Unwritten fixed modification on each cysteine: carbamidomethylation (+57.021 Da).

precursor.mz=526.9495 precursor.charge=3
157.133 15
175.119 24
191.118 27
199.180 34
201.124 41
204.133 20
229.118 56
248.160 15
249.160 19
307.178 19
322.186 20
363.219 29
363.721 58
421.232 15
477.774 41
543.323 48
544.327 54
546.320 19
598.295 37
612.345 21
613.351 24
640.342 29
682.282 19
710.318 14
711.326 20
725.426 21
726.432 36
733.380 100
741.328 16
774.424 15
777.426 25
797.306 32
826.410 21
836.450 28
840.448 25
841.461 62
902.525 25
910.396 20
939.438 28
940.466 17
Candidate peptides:
* IGEDYVKDLGQLTK: 90%
Mods: none; Formula: C70H115N17O24; Explained intensity: 17%; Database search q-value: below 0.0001
Peak annotations: y2 (248.160), y5 (546.320), y11++ (640.342), y13++ (733.380), y7 (774.424), y8 (902.525)

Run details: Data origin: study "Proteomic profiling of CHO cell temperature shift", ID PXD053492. The sample was obtained from Cricetulus griseus. Experimental condition: strain: CHO-K1 (monoclonal antibody producing); material: cells; medium: SFM-II; treatment: temperature shift to 31 °C. The sample was digested using trypsin. Peptides were fragmented with HCD and the spectra were recorded on Orbitrap Eclipse.